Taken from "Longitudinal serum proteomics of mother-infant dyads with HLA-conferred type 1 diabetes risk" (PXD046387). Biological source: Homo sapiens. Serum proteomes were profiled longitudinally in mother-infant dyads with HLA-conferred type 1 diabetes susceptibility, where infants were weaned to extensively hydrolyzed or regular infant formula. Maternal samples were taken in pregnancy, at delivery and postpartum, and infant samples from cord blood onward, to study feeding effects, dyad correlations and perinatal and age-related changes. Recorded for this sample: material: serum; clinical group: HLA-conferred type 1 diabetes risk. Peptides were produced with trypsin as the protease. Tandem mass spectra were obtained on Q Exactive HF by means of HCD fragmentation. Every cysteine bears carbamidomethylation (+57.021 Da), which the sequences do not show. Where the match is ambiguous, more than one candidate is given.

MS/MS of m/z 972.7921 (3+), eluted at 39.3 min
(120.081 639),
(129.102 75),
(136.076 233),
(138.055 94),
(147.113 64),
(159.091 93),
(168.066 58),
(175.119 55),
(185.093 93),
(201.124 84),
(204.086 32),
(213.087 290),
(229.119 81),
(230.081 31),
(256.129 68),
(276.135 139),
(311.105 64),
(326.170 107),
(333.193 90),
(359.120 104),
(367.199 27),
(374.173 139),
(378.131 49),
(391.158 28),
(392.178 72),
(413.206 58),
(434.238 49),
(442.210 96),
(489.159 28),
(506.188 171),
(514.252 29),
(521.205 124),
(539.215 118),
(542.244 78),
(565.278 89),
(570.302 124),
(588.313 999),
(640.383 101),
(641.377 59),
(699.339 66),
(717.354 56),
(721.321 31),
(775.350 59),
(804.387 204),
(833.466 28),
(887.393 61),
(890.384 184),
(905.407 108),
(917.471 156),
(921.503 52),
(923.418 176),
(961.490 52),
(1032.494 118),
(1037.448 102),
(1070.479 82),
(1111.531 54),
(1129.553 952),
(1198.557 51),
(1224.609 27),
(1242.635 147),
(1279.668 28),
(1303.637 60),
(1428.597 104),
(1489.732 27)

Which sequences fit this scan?
EVYM[+15.9949]PSSIFQDDFVIPDISEPGTWK (confident, 99%)

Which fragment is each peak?
120.081 = immonium F, 129.102 = y_1-H2O+, 136.076 = immonium Y, 147.113 = y_1+, 159.091 = immonium W, 185.093 = PS internal, 201.124 = a_2+, 213.087 = PD internal, 229.119 = b_2+, 256.129 = PGT internal, 276.135 = FQ internal, 311.105 = YM[+15.9949] internal, 326.170 = IPD internal, 333.193 = y_2+, 359.120 = QDD internal, 374.173 = b_3-H2O+, 378.131 = DDF internal, 391.158 = FQD internal, 392.178 = b_3+, 413.206 = PDIS internal, 434.238 = y_3+, 442.210 = PGTW internal, 506.188 = FQDD internal, 521.205 = b_4-H2O+, 539.215 = b_4+, 542.244 = PDISE internal, 565.278 = y_10++, 570.302 = y_5-H2O+, 588.313 = y_5+, 699.339 = y_6-H2O+, 717.354 = y_6+, 804.387 = y_7+, 905.407 = b_8-H2O+, 917.471 = y_8+, 923.418 = b_8+, 1032.494 = y_9+, 1070.479 = b_9+, 1111.531 = y_10-H2O+, 1129.553 = y_10+, 1198.557 = b_10+, 1224.609 = y_11-H2O+, 1242.635 = y_11+, 1428.597 = b_12+